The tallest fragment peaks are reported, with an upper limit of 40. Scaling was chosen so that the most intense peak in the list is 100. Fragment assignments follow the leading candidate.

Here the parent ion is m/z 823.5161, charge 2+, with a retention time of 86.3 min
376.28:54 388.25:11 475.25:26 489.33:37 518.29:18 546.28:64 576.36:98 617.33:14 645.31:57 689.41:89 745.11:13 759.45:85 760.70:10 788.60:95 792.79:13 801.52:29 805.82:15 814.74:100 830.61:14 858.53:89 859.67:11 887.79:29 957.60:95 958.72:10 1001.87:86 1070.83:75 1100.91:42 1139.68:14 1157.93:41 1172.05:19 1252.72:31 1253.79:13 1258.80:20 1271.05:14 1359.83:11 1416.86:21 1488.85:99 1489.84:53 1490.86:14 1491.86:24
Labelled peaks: 376.28 = y1 | 388.25 = b2 | 475.25 = b3 | 489.33 = y2 | 518.29 = a4 | 546.28 = b4 | 576.36 = y3 | 617.33 = a5 | 645.31 = b5 | 689.41 = y4 | 759.45 = b6 | 788.60 = y5 | 814.74 = precursor-H2O++ | 830.61 = a7 | 858.53 = b7 | 859.67 = b7 isotope | 887.79 = y6 | 957.60 = b8 | 958.72 = b8 isotope | 1001.87 = y7 | 1070.83 = b9 | 1100.91 = y8 | 1139.68 = b10-H2O | 1157.93 = b10 | 1172.05 = y9 | 1252.72 = b11-H2O | 1258.80 = y10 | 1359.83 = y11
Likeliest peptide: (tmt)-GTSAVNVVLSLK(tmt), probability 0.99
PTMs: a TMT 6/10/11-plex tag on the N-terminus and a TMT 6/10/11-plex tag on K12
Elemental formula: C68[13C]8H134N16[15N]2O21
Theoretical neutral mass: 1645.0180 Da
Precursor mass error: -0.2 ppm
Matched intensity: 81%
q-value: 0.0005
Protein's organism: Homo sapiens
Observed mass: 1645.018 Da
Residues whose order the peaks leave open: none

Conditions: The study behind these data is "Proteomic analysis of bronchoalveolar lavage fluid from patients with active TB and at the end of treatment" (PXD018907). Sample: Homo sapiens. Conditions of this sample: material: bronchoalveolar lavage fluid supernatant; mixed groups: active TB pretreatment and end of treatment in one TMT set; extract: albumin and IgG depleted, C18 StageTip fractionated peptides; fraction: fraction 8. The protease used was trypsin. These are CID spectra acquired on Orbitrap Fusion Lumos. Fragments were measured at unit resolution, so match them within 0.5 m/z.